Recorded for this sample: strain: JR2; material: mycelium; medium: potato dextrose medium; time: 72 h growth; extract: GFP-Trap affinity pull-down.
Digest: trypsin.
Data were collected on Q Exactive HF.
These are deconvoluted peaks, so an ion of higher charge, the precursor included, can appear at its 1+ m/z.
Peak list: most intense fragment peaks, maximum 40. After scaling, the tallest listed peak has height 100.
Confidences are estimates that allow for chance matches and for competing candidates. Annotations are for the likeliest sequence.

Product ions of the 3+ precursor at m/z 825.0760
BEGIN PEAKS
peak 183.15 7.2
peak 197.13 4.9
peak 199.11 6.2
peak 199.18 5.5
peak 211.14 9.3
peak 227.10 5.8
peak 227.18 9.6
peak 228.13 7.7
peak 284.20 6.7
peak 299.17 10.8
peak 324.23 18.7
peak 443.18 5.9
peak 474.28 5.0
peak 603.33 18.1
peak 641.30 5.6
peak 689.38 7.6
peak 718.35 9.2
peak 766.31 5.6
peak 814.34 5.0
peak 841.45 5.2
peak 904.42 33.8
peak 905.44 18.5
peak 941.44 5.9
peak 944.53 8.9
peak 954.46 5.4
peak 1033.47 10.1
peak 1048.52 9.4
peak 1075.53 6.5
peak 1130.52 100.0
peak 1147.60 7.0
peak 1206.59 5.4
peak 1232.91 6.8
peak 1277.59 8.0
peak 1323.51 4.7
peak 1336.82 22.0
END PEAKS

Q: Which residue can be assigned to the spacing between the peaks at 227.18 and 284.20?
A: Observed 57.02, residue mass 57.02, matched to glycine (G).

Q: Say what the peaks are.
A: 474.28 (y3 +WLR), 603.33 (y4 +E), 718.35 (y5 +D), 904.42 (y6 +W), 1033.47 (y7 +E), 1130.52 (y8 +P), 1277.59 (y9 +F), 227.18 (b2 +LL), 284.20 (b3 +G), 954.46 (b9), 199.18 (a2), 197.13 (int. VP), 199.11 (int. PT), 227.10 (int. PE), 443.18 (int. PTED)

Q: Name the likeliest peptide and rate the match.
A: LLGVPTEDEELFPEWDEWLR
Probability correct: 90%

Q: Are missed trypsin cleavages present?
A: No missed sites.

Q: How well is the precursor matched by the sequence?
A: The calculated m/z equals 825.0689; accordingly, the error equals +8.6 ppm.

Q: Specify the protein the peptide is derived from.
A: Coatomer subunit beta' (BJF96_g3590, A0A2J8CRP9), residues 788 to 807.